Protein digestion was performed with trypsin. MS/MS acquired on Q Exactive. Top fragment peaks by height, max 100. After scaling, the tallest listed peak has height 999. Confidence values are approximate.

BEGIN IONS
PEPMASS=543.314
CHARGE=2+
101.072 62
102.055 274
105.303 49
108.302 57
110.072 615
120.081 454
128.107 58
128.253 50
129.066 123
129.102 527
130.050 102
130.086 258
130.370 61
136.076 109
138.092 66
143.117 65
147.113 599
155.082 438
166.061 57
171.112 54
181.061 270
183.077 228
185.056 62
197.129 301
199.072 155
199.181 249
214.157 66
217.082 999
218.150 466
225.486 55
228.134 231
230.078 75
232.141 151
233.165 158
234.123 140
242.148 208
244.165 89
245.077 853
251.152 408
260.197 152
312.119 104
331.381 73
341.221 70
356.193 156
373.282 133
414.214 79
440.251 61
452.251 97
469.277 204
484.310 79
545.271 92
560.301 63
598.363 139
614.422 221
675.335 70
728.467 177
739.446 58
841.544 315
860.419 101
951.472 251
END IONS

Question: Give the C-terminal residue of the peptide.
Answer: Lysine, K.

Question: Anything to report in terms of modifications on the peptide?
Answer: No modifications to list.

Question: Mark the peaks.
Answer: 147.113 [y1+]; 260.197 [y2+]; 373.282 [y3+]; 614.422 [y5+]; 728.467 [y6+]; 841.544 [y7+]; 245.077 [b2+]; 129.102 [y1-H2O+]; 130.086 [y1-NH3+]; 484.310 [y4-NH3+]; 217.082 [a2+]; 341.221 [internal LNL]; 356.193 [internal NLQ]; 469.277 [internal LNLQ]; 101.072 [imm Q]; 102.055 [imm E]

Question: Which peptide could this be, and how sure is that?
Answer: DELNLQILK
Certainty: firm
Lower-ranked matches: none in contention

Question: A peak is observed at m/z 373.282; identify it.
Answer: m/z 373.282 is due to y3+, that is, the last 3 residues (ILK), charge 1+.

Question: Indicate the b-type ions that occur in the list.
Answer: b2.

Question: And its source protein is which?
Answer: Protein AroA(G) (aroA, P39912), residues 14 to 22.

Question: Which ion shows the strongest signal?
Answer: The peak at m/z 217.082 is assigned to a2+, which represents the first 2 residues (DE), charge 1+, minus CO.